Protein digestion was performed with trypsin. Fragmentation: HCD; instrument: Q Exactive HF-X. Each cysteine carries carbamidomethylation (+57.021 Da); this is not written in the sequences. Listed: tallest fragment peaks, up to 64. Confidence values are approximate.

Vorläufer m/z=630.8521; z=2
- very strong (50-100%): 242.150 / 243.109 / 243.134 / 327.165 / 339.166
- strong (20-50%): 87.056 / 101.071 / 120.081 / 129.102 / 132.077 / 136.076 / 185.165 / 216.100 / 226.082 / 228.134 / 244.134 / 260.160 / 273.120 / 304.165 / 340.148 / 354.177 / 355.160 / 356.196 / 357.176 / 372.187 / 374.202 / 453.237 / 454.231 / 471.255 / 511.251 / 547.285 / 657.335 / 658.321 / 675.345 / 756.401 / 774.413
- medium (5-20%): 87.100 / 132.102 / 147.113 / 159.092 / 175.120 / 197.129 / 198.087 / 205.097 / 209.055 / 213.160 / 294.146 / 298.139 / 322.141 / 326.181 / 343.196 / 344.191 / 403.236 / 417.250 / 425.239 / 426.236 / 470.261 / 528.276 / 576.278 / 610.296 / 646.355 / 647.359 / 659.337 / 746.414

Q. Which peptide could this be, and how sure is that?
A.
  QSGVVGFVINQL (prob. 99%)

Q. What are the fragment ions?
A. y1+ (132.102), y2+ (260.160), y3+ (374.202), b2+ (216.100), b3+ (273.120), b4+ (372.187), b5+ (471.255), b6+ (528.276), b7+ (675.345), b8+ (774.413), y2-H2O+ (242.150), y2-NH3+ (243.134), y3-NH3+ (357.176), y4-NH3+ (470.261), b2-H2O+ (198.087), b4-H2O+ (354.177), b4-NH3+ (355.160), b5-NH3+ (454.231), b6-NH3+ (511.251), b7-H2O+ (657.335), b7-NH3+ (658.321), b8-H2O+ (756.401), a1+ (101.071), a4+ (344.191), a8+ (746.414), int. VI-CO (185.165), int. GF (205.097), int. VI (213.160), int. IN (228.134), int. NQ (243.109), int. VGF (304.165), int. SGVV (343.196), int. VVGF (403.236), int. GFVI (417.250), imm. N (87.056), imm. F (120.081)